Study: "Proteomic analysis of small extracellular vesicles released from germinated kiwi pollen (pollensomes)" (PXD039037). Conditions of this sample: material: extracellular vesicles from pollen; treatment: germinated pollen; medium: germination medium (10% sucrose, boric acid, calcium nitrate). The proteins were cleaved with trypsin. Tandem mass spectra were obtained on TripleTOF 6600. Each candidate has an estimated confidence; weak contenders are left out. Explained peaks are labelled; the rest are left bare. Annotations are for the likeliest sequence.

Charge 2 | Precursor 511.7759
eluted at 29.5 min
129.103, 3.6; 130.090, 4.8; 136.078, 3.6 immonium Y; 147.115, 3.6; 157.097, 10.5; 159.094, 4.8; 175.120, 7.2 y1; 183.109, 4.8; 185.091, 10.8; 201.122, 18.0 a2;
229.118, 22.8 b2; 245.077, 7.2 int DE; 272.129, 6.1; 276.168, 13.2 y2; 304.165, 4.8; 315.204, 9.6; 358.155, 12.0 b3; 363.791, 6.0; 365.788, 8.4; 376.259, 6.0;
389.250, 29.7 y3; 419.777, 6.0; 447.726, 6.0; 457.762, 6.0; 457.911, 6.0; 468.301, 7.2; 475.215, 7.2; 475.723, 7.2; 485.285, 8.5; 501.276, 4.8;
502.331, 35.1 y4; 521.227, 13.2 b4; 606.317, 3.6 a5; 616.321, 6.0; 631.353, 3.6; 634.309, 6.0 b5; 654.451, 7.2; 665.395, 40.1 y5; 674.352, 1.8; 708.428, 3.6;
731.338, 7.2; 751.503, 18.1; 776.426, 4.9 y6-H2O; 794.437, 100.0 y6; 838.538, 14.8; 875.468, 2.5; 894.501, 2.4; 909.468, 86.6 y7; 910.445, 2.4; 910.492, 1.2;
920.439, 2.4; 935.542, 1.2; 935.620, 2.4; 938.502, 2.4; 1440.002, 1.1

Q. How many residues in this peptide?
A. Residue count: 8.

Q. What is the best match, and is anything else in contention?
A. LDEYLLTR (90%)

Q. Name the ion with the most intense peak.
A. The signal at m/z 794.437 corresponds to y6, namely the last 6 residues (EYLLTR), charge 1+.